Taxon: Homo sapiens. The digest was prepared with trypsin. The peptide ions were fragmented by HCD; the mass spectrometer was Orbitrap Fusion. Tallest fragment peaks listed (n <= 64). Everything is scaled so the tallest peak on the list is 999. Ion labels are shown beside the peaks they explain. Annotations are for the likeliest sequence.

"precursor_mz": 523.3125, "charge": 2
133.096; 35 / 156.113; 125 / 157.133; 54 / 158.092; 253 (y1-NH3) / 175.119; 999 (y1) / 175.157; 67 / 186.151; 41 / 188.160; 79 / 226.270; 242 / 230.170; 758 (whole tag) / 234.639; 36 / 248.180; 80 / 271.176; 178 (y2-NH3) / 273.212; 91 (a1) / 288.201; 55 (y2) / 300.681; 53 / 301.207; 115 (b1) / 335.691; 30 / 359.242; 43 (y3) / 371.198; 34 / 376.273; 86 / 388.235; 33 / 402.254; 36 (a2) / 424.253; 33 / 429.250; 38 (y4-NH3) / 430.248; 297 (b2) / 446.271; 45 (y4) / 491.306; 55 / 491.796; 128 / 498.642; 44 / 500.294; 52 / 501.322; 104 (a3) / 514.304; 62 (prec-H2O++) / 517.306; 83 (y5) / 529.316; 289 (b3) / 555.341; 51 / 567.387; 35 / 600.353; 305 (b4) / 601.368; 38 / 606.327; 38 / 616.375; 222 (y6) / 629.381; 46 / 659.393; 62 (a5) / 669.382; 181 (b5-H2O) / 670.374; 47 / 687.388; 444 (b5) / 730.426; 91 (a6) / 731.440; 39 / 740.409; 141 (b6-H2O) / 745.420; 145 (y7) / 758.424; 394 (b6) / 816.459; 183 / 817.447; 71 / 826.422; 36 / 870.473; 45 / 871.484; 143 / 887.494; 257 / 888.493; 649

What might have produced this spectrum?
(+229.16)-AEVASALR, confident, 99%